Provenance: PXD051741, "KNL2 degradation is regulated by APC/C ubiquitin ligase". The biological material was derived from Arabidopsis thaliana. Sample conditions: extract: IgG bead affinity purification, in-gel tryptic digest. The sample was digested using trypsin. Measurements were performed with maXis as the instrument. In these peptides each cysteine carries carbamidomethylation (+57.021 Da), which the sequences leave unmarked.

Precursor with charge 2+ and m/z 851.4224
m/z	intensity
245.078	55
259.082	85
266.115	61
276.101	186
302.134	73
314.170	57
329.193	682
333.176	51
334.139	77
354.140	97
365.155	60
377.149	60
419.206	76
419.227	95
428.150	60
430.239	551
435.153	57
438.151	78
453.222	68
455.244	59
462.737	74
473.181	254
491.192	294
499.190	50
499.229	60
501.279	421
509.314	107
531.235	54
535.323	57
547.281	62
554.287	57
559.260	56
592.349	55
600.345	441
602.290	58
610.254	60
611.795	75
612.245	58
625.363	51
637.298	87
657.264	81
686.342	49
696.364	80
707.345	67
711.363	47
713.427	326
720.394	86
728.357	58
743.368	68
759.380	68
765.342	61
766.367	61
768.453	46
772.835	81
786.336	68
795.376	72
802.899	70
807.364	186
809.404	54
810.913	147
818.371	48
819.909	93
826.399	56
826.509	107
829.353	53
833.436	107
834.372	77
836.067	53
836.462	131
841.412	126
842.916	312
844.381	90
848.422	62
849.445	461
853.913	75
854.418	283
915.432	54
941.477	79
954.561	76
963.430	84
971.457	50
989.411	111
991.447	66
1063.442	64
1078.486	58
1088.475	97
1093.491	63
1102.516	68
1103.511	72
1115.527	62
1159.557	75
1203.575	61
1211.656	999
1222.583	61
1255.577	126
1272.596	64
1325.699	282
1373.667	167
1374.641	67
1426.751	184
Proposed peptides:
1) M(ox)QTNPCQILVATPGR - 99%
Elemental formula: C70H120N22O23S2; Precursor mass error: -2.1 ppm; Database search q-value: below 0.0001; Residues whose order the peaks leave open: M1-Q2, P5-C6, P13-R15
Identified fragments: b2 (276.101), y3 (329.193), b3 (377.149), y4 (430.239), b4-H2O (473.181), b4 (491.192), int PCQI (499.229), y5 (501.279), y6 (600.345), y7 (713.427), y8 (826.509), precursor-NH3²⁺ (842.916), y9 (954.561), b8 (989.411), b9 (1102.516), b9 iso1 (1103.511), y11 (1211.656), b11-NH3 (1255.577), b11 (1272.596), y12 (1325.699), b12 (1373.667), y13 (1426.751)